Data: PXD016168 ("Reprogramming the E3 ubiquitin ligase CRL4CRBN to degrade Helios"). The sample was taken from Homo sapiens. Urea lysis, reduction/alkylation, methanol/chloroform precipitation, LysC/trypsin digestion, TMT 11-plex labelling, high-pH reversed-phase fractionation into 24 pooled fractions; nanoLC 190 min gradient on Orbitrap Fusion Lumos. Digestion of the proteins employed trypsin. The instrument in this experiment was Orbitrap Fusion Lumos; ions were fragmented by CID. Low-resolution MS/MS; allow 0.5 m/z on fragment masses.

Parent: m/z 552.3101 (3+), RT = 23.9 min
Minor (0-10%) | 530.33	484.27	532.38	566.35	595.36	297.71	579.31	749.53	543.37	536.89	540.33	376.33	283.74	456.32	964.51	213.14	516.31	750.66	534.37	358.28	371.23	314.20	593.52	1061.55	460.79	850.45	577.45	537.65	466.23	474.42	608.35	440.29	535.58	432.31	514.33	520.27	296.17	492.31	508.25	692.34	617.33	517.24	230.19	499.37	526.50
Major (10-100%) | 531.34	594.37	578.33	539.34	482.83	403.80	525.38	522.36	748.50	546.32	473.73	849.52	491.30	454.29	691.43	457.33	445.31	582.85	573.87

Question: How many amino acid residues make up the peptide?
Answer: A total of 11 residues.

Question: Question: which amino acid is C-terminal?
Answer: K, lysine.

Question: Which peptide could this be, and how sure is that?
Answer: [TMT6plex]-QVHPDTGISS[Formyl]K[TMT6plex]
Assignment confidence: 90%

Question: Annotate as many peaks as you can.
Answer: b3^2 at 297.71, y1 at 376.33, b5^2 at 403.80, b2-17 at 440.29, b6-18^2 at 445.31, b6^2 at 454.29, b2 at 457.33, b7-18^2 or y7-18^2 at 473.73, y7^2 or b7^2 at 482.83, y2 at 491.30, y2 M+1 at 492.31, y8-18^2 at 522.36, b8-18^2 at 530.33, y8^2 at 531.34, b8^2 at 539.34, precursor-18^3 at 546.32, a3 at 566.35, b9-18^2 at 573.87, y3 at 578.33, y3 M+1 at 579.31, b9^2 at 582.85, b3 at 594.37, b3 M+1 at 595.36, y4 or b4 at 691.43, y5 at 748.50, y5 M+1 at 749.53, y6 at 849.52, y6 M+1 at 850.45, y8 at 1061.55

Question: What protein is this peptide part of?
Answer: Histone H2B type 3-B (H2BC26, Q8N257), residues 48 to 58 (not unique: other genes encoding it, 14).

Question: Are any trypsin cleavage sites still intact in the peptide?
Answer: It has none.